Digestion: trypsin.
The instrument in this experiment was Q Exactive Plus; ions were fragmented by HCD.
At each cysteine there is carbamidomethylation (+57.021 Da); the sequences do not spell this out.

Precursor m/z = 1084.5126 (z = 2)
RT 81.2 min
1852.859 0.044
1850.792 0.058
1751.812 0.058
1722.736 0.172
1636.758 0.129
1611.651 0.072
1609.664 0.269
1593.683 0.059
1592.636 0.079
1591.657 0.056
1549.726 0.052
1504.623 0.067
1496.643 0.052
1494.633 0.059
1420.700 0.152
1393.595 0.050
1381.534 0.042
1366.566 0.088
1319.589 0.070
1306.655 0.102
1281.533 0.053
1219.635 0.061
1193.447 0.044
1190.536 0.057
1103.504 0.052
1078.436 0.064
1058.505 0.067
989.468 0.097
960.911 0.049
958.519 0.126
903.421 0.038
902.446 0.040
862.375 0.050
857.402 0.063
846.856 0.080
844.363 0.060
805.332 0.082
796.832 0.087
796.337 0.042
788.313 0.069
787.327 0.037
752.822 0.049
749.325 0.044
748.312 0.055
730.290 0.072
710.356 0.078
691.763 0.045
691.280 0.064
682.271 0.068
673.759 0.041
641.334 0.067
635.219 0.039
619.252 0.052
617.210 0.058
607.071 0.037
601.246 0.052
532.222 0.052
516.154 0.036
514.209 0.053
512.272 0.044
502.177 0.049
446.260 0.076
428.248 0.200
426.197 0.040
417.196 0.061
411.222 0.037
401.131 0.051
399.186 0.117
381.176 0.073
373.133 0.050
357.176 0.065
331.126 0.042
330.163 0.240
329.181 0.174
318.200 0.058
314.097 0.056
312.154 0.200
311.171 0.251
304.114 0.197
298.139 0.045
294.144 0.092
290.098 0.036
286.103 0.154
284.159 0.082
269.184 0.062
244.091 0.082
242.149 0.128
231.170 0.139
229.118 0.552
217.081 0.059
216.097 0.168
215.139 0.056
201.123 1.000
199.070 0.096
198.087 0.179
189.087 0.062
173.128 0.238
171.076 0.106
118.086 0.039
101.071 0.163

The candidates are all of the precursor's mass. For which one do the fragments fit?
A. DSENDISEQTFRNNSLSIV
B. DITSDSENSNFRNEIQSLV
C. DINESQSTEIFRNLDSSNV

Option B. Tally of matched b and y ions: 4 for A, 19 for B and 2 for C.

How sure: 99%
Peak identities: 118.086 -> y1, 231.170 -> y2, 318.200 -> y3, 446.260 -> y4, 958.519 -> y8, 1219.635 -> y10, 1306.655 -> y11, 1420.700 -> y12, 1549.726 -> y13, 1636.758 -> y14, 1751.812 -> y15, 229.118 -> b2, 330.163 -> b3, 417.196 -> b4, 532.222 -> b5, 619.252 -> b6, 1366.566 -> b12, 1609.664 -> b14, 805.332 -> b14^2+, 1722.736 -> b15, 1850.792 -> b16, 428.248 -> y4-H2O, 312.154 -> b3-H2O, 399.186 -> b4-H2O, 514.209 -> b5-H2O, 601.246 -> b6-H2O, 730.290 -> b7-H2O, 1193.447 -> b11-NH3, 1591.657 -> b14-H2O, 1592.636 -> b14-NH3, 796.337 -> b14-H2O^2+, 796.832 -> b14-NH3^2+, 960.911 -> b17-NH3^2+, 201.123 -> a2, 171.076 -> internal TS-H2O, 189.087 -> internal TS, 198.087 -> internal QS-H2O, 199.070 -> internal SE-H2O, 215.139 -> internal IT, 216.097 -> internal QS, 217.081 -> internal SE, 242.149 -> internal IQ, 244.091 -> internal EN, 286.103 -> internal TSD-H2O, 290.098 -> internal SDS, 304.114 -> internal TSD, 311.171 -> internal IQS-H2O, 329.181 -> internal IQS, 357.176 -> internal NEI, 101.071 -> immonium Q